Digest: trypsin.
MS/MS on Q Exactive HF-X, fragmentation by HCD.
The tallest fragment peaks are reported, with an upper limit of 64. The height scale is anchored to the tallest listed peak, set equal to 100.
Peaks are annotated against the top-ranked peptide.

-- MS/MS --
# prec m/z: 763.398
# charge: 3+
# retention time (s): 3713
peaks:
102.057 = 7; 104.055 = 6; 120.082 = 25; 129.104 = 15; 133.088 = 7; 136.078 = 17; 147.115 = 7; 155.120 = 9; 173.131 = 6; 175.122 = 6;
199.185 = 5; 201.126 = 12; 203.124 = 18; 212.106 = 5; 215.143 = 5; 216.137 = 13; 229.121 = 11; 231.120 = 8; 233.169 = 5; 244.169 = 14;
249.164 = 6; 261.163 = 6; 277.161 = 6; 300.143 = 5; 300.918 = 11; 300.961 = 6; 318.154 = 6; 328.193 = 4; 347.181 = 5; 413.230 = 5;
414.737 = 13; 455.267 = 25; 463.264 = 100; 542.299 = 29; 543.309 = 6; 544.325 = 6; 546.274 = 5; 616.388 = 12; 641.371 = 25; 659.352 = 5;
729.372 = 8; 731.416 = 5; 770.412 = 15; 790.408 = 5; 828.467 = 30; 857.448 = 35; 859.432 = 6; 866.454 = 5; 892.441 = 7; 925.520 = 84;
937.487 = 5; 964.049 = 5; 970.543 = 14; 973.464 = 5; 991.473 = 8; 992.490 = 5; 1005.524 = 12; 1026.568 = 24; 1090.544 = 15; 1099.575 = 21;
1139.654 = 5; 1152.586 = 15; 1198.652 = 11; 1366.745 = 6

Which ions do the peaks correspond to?
147.115: y1 +K, 244.169: y2 +P, 455.267: y4 +PN, 542.299: y5 +S, 641.371: y6 +V, 770.412: y7 +E, 857.448: y8 +S, 970.543: y9 +L, 1099.575: y10 +E, 1198.652: y11 +V, 231.120: b2 +VM, 318.154: b3 +S, 544.325: b5 +LL, 991.473: b9, 1090.544: b10 +V, 129.104: y1-H2O, 300.143: b3-H2O, 413.230: b4-H2O, 973.464: b9-H2O, 203.124: a2, 328.193: internal VVE, 102.057: imm. E, 104.055: imm. M

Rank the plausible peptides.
{"VMSLLSDMNVVELSEVSPNPK": "firm"}

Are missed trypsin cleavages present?
Missed cleavages: none.